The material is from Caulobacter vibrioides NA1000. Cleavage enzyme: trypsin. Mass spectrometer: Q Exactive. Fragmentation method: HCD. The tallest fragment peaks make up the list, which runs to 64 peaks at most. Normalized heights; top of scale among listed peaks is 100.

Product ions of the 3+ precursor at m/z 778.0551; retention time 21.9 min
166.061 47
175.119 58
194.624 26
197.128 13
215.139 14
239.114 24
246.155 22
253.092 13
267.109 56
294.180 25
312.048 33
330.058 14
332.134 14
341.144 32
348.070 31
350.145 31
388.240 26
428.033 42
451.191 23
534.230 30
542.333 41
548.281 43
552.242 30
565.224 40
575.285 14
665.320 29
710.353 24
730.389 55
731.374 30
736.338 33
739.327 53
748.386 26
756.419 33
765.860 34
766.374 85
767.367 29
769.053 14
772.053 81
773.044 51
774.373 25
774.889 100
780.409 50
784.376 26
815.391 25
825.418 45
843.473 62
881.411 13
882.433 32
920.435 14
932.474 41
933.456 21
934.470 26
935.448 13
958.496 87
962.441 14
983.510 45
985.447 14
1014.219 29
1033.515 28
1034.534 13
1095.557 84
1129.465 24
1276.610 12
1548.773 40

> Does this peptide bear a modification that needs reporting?
Affirmative: formylation on the N-terminus.

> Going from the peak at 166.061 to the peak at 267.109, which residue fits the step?
A residue mass of 101.048, that of threonine (T), matches the observed gap of 101.048.

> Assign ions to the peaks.
ion	m/z
y14++	774.89
y9	958.50
b7-H2O	766.37
y10	1095.56
parent-H2O+++	772.05
y8	843.47
y1	175.12
b2	267.11
y7	730.39
b1	166.06
y15++	825.42
y10++	548.28
y17++	932.47
y14	1548.77
b13-H2O++	736.34
internal-PDQ	341.14
b3-H2O	350.15
b5-H2O	552.24
b6-H2O	665.32
y19++	1033.52
b7	784.38
a2	239.11
b4-H2O	451.19
y2	246.16
internal-TL	215.14
internal-TL-H2O	197.13
internal-HD	253.09

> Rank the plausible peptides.
1. (fo)-HTTTTLTPDQIHDIGQAEVAR, good, 85%
2. other, speculative, 15%

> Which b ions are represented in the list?
b1, b2 and b7.

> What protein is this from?
Conserved hypothetical cytosolic protein (CCNA_01109, A0A0H3C8N6), residues 276 to 296.

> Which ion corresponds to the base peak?
m/z 774.889 is labelled y14++, which refers to the last 14 residues (PDQIHDIGQAEVAR), charge 2+.

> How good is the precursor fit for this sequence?
Against the calculated m/z of 778.0558, the error is -0.9 ppm.